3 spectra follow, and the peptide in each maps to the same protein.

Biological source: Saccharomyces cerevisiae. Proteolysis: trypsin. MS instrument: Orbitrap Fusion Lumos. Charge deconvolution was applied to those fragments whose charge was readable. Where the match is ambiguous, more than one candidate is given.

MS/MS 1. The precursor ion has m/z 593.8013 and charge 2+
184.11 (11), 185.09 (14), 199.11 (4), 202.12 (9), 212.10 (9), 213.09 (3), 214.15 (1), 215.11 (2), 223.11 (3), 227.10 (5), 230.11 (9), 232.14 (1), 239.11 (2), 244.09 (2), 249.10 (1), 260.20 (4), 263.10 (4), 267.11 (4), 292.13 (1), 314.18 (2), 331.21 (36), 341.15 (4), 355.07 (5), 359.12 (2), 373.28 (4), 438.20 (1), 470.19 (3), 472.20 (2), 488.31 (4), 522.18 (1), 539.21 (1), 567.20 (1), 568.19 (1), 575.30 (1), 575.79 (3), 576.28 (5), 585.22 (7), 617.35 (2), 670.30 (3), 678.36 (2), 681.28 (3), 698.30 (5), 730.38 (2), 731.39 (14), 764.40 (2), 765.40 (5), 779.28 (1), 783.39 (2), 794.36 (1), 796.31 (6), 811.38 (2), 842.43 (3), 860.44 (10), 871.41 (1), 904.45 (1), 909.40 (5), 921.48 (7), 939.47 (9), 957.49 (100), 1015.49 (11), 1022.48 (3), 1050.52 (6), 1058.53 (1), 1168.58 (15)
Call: QTPENEDLLK
Confidence: very high
Alternatives: n/a
Explained peaks:
y2 +LK 260.20
y3 +L 373.28
y4 +D 488.31
y5 +E 617.35
y6 +N 731.39
y7 +E 860.44
y8 +P 957.49
y9 +T 1058.53
b2 +QT 230.11
y7-18 842.43
y8-18 939.47
b2-18 212.10
b2-17 213.09
b4-18 438.20
b7-18 796.31
b8-18 909.40
b9-18 1022.48
a2 202.12
int TP 199.11
int PE 227.10
int EN 244.09
int PEN 341.15
int NED 359.12
int PENE 470.19
int NEDL 472.20
int PENED 585.22
int PENEDL 698.30

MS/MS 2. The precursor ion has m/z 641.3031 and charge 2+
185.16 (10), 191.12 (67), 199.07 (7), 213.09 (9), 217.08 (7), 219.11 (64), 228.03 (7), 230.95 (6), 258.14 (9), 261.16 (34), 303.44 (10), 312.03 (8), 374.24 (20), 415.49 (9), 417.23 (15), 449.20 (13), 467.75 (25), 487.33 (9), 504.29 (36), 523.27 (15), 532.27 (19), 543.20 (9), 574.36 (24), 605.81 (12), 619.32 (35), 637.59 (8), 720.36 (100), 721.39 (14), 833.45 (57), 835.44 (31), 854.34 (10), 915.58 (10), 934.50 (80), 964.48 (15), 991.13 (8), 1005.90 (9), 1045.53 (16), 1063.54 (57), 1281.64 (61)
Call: ESTENM[+15.9949]SLLNK
Confidence: very high
Alternatives: n/a
Explained peaks:
y2 +NK 261.16
y3 +L 374.24
y4 +L 487.33
y5 +S 574.36
y6 +M[+15.9949] 721.39
y7 +N 835.44
y8 +E 964.48
b2 +ES 217.08
b2-18 199.07
b5-18 543.20

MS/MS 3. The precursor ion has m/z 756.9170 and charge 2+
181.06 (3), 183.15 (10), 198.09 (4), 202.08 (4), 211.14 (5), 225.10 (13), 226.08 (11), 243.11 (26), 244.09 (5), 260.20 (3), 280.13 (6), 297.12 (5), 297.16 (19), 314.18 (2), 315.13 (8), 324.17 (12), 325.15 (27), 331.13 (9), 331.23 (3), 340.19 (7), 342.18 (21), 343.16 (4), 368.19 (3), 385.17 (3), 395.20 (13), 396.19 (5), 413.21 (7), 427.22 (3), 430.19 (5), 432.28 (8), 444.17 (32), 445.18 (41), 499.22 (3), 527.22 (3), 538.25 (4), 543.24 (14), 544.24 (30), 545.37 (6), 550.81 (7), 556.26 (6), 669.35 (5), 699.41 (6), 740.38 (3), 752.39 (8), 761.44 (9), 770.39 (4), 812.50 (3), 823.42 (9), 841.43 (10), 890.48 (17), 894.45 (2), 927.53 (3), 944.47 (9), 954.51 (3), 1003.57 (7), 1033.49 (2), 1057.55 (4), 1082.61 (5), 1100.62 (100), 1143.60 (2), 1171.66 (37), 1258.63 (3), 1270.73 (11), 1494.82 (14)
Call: QNVAPIESELTALK
Confidence: very high
Alternatives: n/a
Explained peaks:
y2 +LK 260.20
y3 +A 331.23
y4 +T 432.28
y5 +L 545.37
y7 +SE 761.44
y8 +E 890.48
y9 +I 1003.57
y10 +P 1100.62
y10^2 550.81
y11 +A 1171.66
y12 +V 1270.73
b2 +QN 243.11
b3 +V 342.18
b4 +A 413.21
b7 +PIE 752.39
y10-18 1082.61
b2-18 225.10
b2-17 226.08
b3-18 324.17
b3-17 325.15
b4-18 395.20
b4-17 396.19
a3 314.18
int PI-28 183.15
int PI 211.14
int PIE 340.19
int PIES 427.22
int PIESE 556.26
int PIESEL 669.35

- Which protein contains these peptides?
  Protein MLP1 (MLP1, Q02455).